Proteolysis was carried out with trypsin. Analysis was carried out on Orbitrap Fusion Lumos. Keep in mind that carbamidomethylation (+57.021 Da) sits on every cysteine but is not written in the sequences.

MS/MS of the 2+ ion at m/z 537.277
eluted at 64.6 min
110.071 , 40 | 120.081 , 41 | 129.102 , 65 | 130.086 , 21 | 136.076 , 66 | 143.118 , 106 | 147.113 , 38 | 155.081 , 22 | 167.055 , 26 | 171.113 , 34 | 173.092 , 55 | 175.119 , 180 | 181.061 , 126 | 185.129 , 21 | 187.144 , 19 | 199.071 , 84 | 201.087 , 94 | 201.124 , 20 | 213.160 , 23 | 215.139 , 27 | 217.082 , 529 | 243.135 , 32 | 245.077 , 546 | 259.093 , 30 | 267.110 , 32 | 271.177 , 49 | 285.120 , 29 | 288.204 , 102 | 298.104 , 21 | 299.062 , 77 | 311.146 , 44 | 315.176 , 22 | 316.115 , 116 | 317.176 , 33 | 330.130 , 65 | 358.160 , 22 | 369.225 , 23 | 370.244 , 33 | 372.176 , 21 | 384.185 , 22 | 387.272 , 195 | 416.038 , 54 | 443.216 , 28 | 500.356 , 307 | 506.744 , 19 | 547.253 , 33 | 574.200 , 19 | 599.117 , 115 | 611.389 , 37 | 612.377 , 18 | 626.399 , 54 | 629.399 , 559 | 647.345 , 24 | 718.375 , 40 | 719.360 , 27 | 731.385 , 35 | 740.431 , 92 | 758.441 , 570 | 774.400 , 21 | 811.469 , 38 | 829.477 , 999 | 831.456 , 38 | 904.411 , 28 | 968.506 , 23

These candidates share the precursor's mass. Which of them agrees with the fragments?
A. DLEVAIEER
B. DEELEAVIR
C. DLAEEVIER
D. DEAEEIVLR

Answer: D, DEAEEIVLR.

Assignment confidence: 0.99
Peak identities: y1 (175.12), y2 (288.20), y3 (387.27), y4 (500.36), y5 (629.40), y6 (758.44), y7 (829.48), b2 (245.08), b3 (316.12), b5 (574.20), y2-NH3 (271.18), y3-NH3 (370.24), y5-H2O (611.39), y5-NH3 (612.38), y6-H2O (740.43), y7-H2O (811.47), b3-H2O (298.10), a2 (217.08), int EA-CO (173.09), int EA (201.09), int IV (213.16), int EI-CO (215.14), int EI (243.14), int EE (259.09), int EAE (330.13), int EEI (372.18), int AEEI (443.22)